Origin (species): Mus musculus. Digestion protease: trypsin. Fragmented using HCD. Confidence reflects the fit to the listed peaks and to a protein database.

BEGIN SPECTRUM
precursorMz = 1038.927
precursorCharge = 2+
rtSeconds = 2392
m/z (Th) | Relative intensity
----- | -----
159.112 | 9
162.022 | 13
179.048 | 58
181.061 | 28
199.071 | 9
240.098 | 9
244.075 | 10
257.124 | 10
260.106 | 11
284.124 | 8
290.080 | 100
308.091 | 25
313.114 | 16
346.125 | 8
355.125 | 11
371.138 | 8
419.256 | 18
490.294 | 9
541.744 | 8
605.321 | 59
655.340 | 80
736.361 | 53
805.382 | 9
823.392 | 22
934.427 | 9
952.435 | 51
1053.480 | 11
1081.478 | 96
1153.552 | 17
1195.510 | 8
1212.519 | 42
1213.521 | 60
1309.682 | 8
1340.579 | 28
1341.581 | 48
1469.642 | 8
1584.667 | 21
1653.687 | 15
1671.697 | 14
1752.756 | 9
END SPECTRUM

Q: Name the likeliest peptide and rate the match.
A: [TMTpro]-NADMSEEMQQDSVEC[Carbamidomethyl] - 0.99

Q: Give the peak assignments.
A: {"179.048": "y1+", "257.124": "internal QQ", "260.106": "internal MQ", "290.080": "y2-H2O+", "308.091": "y2+", "346.125": "internal SEE", "419.256": "b1+", "490.294": "b2+", "605.321": "b3+", "736.361": "b4+", "805.382": "b5-H2O+", "823.392": "b5+", "934.427": "b6-H2O+", "952.435": "b6+", "1053.480": "a7+", "1081.478": "b7+", "1212.519": "b8+", "1213.521": "b8+ 13C", "1340.579": "b9+"}